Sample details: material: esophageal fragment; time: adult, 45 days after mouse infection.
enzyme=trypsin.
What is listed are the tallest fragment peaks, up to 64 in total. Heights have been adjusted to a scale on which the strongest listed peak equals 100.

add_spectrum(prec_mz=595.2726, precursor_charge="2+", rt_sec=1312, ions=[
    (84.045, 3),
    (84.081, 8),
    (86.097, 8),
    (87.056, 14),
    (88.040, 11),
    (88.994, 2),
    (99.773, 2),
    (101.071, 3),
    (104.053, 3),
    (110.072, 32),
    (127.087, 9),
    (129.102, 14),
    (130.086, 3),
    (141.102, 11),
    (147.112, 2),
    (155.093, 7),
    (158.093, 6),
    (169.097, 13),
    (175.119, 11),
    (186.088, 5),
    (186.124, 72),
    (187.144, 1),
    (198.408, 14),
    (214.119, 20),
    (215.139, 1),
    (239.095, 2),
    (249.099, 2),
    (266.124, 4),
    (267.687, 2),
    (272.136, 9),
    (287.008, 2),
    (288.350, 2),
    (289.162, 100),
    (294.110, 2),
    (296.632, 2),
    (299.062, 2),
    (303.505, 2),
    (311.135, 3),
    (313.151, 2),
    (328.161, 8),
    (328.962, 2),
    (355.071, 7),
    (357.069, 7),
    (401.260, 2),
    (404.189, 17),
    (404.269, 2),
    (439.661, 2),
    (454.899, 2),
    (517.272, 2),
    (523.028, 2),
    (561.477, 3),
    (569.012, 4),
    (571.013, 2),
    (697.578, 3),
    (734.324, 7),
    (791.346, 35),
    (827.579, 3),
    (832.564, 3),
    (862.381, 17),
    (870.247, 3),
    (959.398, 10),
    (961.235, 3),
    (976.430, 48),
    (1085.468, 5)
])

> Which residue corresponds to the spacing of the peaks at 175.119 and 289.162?
Subtraction gives 114.043, which matches the residue mass of asparagine (N) (114.043).

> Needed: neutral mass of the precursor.
A neutral mass of 1188.531 Da follows from (m/z − 1.00728) × 2.

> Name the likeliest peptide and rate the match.
NVNAGGC[Carbamidomethyl]IN[Deamidated]NR
Match probability: 99%

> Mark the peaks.
y1 (175.119) | y2 (289.162) | y3 (404.189) | y4 (517.272) | y6 (734.324) | y7 (791.346) | y8 (862.381) | y9 (976.430) | b2 (214.119) | b3 (328.161) | y1-NH3 (158.093) | y2-NH3 (272.136) | y9-NH3 (959.398) | b3-NH3 (311.135) | a1 (87.056) | a2 (186.124) | NA internal (186.088) | immonium L/I (86.097)

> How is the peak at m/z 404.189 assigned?
m/z: 404.189 | Ion: y3 | Description: the last 3 residues (NNR), charge 1+